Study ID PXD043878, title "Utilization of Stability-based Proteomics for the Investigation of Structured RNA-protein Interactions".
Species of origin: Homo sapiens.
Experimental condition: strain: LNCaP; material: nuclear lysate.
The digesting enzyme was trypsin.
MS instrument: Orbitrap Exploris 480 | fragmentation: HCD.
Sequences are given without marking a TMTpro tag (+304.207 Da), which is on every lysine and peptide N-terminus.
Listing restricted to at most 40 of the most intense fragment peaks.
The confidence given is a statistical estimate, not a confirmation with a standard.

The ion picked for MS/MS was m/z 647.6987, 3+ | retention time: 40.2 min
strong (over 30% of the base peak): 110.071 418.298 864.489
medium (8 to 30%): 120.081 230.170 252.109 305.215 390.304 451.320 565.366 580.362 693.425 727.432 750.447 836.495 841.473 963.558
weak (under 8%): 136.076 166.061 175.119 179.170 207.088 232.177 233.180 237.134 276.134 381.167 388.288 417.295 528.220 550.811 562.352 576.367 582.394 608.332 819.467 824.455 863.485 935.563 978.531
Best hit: IFQGNVHNFEK
Confidence in the match: high
Elemental formula: C77[13C]14H139N19[15N]4O23
Monoisotopic mass: 1940.0765 Da
Bond coverage: 10 of 10
Protein match: U5 small nuclear ribonucleoprotein 40 kDa protein (SNRNP40, Q96DI7)
Location: 276-286
Species: Homo sapiens
Measured neutral mass: 1940.074 Da
Marked peaks:
| m/z | ion |
|---|---|
| 110.071 | imm(H) |
| 120.081 | imm(F) |
| 237.134 | int(VH) |
| 252.109 | int(HN) |
| 276.134 | int(FQ) |
| 305.215 | cleaved tag |
| 390.304 | a1 |
| 418.298 | b1 |
| 451.320 | y1 |
| 528.220 | int(HNFE) |
| 550.811 | b7++ |
| 562.352 | y2-H2O |
| 565.366 | b2 |
| 580.362 | y2 |
| 693.425 | b3 |
| 727.432 | y3 |
| 750.447 | b4 |
| 824.455 | y4-NH3 |
| 836.495 | a5 |
| 841.473 | y4 |
| 864.489 | b5 |
| 935.563 | a6 |
| 963.558 | b6 |
| 978.531 | y5 |